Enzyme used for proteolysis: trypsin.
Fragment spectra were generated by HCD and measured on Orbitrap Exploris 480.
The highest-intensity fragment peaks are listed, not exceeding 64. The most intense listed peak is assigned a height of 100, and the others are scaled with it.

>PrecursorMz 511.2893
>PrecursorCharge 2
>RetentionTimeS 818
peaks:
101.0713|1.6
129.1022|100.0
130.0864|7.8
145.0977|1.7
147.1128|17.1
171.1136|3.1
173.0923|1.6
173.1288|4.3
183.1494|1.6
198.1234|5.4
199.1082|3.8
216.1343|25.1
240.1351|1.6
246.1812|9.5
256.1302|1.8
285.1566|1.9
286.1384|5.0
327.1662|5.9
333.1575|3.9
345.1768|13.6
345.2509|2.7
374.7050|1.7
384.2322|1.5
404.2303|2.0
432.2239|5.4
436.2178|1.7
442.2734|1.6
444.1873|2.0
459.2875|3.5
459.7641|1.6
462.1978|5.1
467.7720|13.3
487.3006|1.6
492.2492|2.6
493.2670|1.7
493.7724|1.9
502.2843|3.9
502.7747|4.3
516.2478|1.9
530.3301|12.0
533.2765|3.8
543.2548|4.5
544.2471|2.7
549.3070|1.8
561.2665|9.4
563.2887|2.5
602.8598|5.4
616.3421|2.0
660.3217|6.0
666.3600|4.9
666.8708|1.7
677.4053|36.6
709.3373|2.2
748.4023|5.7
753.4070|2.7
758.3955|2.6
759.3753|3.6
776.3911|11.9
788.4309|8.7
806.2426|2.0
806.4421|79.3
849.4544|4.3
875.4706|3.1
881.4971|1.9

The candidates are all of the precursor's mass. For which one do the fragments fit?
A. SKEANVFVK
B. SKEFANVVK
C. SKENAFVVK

B, sequence SKEFANVVK.

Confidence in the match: 99%
Identified fragments:
mz,ion
147.1128,y1 +K
246.1812,y2 +V
345.2509,y3 +V
459.2875,y4 +N
530.3301,y5 +A
677.4053,y6 +F
806.4421,y7 +E
467.7720,y8^2+ +K
216.1343,b2 +SK
345.1768,b3 +E
492.2492,b4 +F
563.2887,b5 +A
776.3911,b7 +NV
875.4706,b8 +V
129.1022,y1-H2O
130.0864,y1-NH3
788.4309,y7-H2O
198.1234,b2-H2O
199.1082,b2-NH3
327.1662,b3-H2O
759.3753,b7-NH3
748.4023,a7
502.2843,precursor-H2O^2+
502.7747,precursor-NH3^2+
285.1566,internal-ANV
333.1575,internal-FAN
432.2239,internal-FANV
462.1978,internal-EFAN